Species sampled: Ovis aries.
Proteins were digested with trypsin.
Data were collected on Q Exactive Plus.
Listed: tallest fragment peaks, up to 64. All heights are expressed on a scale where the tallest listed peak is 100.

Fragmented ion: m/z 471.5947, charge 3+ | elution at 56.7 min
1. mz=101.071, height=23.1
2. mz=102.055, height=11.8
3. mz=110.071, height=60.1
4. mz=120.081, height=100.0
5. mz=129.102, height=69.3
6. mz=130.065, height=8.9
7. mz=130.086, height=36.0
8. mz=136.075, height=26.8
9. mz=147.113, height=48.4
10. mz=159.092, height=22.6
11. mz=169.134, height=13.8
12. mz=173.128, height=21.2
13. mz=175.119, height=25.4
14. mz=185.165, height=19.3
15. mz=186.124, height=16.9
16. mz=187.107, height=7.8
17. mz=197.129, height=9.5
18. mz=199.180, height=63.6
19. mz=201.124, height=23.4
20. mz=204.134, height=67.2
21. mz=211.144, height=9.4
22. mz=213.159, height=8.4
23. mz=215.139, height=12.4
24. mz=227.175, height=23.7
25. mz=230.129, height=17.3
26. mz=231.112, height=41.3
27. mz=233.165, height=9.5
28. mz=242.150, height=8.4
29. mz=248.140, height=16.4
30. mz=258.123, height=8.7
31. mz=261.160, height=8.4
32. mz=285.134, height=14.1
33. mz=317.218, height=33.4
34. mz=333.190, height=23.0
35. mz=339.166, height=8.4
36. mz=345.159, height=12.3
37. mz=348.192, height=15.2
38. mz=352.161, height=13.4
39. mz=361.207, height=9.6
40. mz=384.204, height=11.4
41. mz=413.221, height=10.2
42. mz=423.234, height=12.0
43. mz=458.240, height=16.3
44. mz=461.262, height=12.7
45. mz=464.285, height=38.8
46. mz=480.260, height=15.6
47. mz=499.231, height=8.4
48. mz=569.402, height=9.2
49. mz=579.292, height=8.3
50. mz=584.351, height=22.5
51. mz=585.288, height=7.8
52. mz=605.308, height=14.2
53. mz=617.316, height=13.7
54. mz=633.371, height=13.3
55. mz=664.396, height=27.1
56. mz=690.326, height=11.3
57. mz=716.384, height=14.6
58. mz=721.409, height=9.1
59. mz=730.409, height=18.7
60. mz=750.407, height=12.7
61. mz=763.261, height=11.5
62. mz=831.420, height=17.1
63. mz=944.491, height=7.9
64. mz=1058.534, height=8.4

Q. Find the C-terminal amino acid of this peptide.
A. Lysine, symbol K.

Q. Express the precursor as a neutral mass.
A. 1411.762 Da, found by subtracting 1.00728 from the m/z and multiplying the difference by 3.

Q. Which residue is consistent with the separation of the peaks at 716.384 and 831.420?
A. With a residue mass of 115.027, aspartate (D) matches the gap of 115.036.

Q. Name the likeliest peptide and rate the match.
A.
1. IIQNLDVHFWK, 99%

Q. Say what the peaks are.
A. imm. F (120.081) | y1-H2O (129.102) | a2 (199.180) | imm. H (110.071) | y1 (147.113) | y1-NH3 (130.086) | b2 (227.175) | imm. Q (101.071) | y2 (333.190) | imm. W (159.092) | y6 (831.420) | y3 (480.260) | y5 (716.384) | y4 (617.316) | internal-DVH (352.161) | internal-VHF (384.204) | y8 (1058.534) | internal-DVHF (499.231) | y7 (944.491) | y9-NH3++ (585.288)